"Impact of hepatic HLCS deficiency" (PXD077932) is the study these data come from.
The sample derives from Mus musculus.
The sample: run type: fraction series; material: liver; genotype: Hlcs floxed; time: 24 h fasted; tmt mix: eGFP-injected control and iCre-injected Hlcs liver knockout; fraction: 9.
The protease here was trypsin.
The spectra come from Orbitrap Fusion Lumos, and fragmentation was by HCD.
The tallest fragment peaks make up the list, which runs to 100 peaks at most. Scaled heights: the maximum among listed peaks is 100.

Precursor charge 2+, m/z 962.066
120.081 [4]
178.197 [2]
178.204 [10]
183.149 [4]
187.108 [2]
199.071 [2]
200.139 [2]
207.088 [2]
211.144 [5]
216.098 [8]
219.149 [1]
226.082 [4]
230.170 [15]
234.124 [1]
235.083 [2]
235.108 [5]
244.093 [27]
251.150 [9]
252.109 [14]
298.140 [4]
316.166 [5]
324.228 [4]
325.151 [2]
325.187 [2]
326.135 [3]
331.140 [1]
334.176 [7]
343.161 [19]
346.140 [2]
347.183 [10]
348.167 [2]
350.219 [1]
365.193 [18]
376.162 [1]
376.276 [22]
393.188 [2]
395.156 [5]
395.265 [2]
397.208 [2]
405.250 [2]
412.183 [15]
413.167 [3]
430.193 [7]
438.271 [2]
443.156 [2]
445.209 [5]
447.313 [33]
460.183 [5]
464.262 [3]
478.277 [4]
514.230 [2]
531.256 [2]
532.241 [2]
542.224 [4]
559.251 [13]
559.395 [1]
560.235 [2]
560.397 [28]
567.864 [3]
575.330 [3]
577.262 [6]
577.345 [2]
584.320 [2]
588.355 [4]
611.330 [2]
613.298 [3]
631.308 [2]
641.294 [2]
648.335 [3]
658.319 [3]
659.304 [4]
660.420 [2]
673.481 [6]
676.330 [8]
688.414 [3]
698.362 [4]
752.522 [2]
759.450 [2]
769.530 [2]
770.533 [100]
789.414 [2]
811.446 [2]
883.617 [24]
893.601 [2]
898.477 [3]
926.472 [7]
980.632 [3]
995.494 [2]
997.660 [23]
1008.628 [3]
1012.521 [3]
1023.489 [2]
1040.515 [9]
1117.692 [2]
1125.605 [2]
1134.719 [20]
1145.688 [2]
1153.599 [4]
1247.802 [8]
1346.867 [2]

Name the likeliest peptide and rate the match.
NEVSFVIHNLPIIAK[TMT6plex]
Estimated confidence: very strong
Runners-up: none in contention

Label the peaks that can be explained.
120.081 is imm F, 183.149 is internal-LP-28, 187.108 is internal-VS, 211.144 is internal-LP, 216.098 is a2, 226.082 is b2-18, 230.170 is cleaved tag, 235.108 is internal-SF, 244.093 is b2, 251.150 is internal-IH, 252.109 is internal-HN, 316.166 is internal-VSF-18, 324.228 is internal-LPI, 325.151 is b3-18, 325.187 is internal-NLP, 326.135 is b3-17, 334.176 is internal-VSF, 343.161 is b3, 350.219 is internal-VIH, 365.193 is internal-IHN, 376.276 is y1, 395.265 is internal-PIIA, 412.183 is b4-18, 413.167 is b4-17, 430.193 is b4, 438.271 is internal-NLPI, 447.313 is y2, 464.262 is internal-VIHN, 478.277 is internal-IHNL, 559.251 is b5-18, 560.235 is b5-17, 560.397 is y3, 567.864 is y8^2, 577.262 is b5, 648.335 is a6, 658.319 is b6-18, 659.304 is b6-17, 673.481 is y4, 676.330 is b6, 770.533 is y5, 789.414 is b7, 883.617 is y6, 898.477 is a8, 926.472 is b8, 980.632 is y7-17, 997.660 is y7, 1012.521 is a9, 1023.489 is b9-17, 1040.515 is b9, 1117.692 is y8-17, 1125.605 is a10, 1134.719 is y8, 1153.599 is b10, 1247.802 is y9, 1346.867 is y10

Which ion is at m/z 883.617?
At m/z 883.617: y6, corresponding to the last 6 residues (LPIIAK), charge 1+.

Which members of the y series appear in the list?
y1, y2, y3, y4, y5, y6, y7, y8, y9 and y10.